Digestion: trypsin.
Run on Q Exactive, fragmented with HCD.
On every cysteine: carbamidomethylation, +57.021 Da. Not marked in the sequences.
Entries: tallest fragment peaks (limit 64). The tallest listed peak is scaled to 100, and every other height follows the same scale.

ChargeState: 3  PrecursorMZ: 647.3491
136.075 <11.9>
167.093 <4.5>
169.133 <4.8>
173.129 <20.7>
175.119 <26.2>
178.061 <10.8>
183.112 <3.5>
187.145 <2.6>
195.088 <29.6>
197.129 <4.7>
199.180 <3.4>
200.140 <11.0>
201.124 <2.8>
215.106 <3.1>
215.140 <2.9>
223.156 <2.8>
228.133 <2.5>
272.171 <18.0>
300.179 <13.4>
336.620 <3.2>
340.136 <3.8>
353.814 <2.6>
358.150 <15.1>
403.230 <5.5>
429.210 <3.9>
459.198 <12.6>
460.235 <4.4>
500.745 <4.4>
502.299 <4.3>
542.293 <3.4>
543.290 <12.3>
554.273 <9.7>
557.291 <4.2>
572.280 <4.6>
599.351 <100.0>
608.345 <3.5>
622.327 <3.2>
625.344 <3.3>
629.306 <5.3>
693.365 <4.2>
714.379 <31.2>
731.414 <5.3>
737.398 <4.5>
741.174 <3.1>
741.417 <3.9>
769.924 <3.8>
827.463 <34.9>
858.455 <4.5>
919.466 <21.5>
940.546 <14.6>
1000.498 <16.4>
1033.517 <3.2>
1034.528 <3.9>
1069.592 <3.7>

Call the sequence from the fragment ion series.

Precursor (3+) at m/z 647.3491: neutral mass 1939.025 Da.

y ladder, read from the C-terminal end, beginning with water plus a proton (19.018):
y1 175.119: +156.101 = R
y3 403.230: +228.111 = a gap (could be D + L/I, or E + V, or M + P, in either order)
y4 502.299: +99.069 = V
y5 599.351: +97.052 = P
y6 714.379: +115.028 = D
y7 827.463: +113.084 = L/I
y8 940.546: +113.083 = L/I
y9 1069.592: +129.046 = E
Delta mass, final y ion to intact peptide (MH+): 870.44 = unidentified residues

The b series is read from the N-terminus and starts from a proton (1.007):
b2 195.088: +194.081 = a gap (could be G + H, in either order)
b3 358.150: +163.062 = Y
b4 459.198: +101.048 = T
b5 572.280: +113.082 = L/I
b6 629.306: +57.026 = G

b 629.306 plus y 1069.592 differs from the neutral mass plus two protons by 242.14 = a gap (could be E + L/I, or K + N, in either order)

Combined: [gap 194.081]YTLG[gap 242.14]ELLDPV[gap 228.111]R. These steps give only the mass of each gap. L is written for L/I.

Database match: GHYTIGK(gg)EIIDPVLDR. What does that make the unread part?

194.081: GH, 194.080 by calculation
242.14: K(gg), 242.138 by calculation
228.111: LD, 228.111 by calculation
Whole peptide: calculated 1939.016 Da, measured 1939.025.

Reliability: almost certain
What each peak is: 136.075 is immonium Y, 167.093 is a2, 169.133 is internal PV-CO, 175.119 is y1, 187.145 is internal TI-CO, 195.088 is b2, 197.129 is internal PV, 215.140 is internal TI, 300.179 is y5²⁺, 340.136 is b3-H2O, 358.150 is b3, 403.230 is y3, 429.210 is internal GK(gg)E, 459.198 is b4, 500.745 is b8²⁺, 502.299 is y4, 542.293 is internal IGK(gg)E, 554.273 is b5-H2O, 557.291 is b9²⁺, 572.280 is b5, 599.351 is y5, 629.306 is b6, 714.379 is y6, 741.417 is y12²⁺, 827.463 is y7, 940.546 is y8, 1069.592 is y9